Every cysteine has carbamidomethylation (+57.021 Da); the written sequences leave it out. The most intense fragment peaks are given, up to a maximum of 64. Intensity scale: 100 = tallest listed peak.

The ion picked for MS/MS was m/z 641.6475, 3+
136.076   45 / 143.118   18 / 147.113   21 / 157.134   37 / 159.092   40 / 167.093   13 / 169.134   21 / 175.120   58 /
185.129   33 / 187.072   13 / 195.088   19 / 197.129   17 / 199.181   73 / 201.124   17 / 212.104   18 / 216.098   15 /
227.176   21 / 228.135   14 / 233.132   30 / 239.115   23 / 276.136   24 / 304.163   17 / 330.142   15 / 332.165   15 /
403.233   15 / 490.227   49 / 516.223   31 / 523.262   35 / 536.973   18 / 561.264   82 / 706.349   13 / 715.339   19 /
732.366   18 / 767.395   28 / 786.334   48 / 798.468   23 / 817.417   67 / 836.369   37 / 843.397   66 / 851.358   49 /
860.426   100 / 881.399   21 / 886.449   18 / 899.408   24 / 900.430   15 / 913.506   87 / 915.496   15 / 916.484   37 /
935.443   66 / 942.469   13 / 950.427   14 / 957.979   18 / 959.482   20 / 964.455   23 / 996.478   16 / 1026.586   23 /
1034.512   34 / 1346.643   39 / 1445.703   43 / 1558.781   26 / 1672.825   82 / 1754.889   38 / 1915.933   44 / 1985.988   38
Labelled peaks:
175.120	y1+
304.163	y2+
490.227	y4+
561.264	y5+
732.366	y6+
860.426	y8+
332.165	b3+
851.358	b8+
964.455	b9+
715.339	y6-NH3+
843.397	y8-NH3+
942.469	y9-NH3+
197.129	b2-CH4SO+
233.132	a2+
228.135	internal-VGA
276.136	internal-AGF
Possible identities: {"M(ox)IAGFEEGLVGAK(carb)AGEER": "90%"}
Modified residues: oxidation on M1 and carbamylation on K13; Elemental formula: C81H131N23O29S; Error: +0.2 ppm; Bond coverage: 9 of 17; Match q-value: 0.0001; From protein: Trigger factor (tig, Q9I2U2); Measured neutral mass: 1921.921 Da; Order not shown by the fragments: M1-A3, G4-G8, G11-A12, G15-E16

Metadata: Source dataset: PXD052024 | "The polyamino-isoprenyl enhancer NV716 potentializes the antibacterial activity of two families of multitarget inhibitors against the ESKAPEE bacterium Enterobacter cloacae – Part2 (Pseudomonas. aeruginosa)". Origin (species): Pseudomonas aeruginosa BWHPSA046. Experimental condition: strain: PAO1; material: total cell lysate; extract: streptavidin enrichment of desthiobiotin-clicked proteins. Enzymatic digestion was performed using trypsin. Instrument = Q Exactive Plus. These are deconvoluted peaks, so an ion of higher charge, the precursor included, can appear at its 1+ m/z.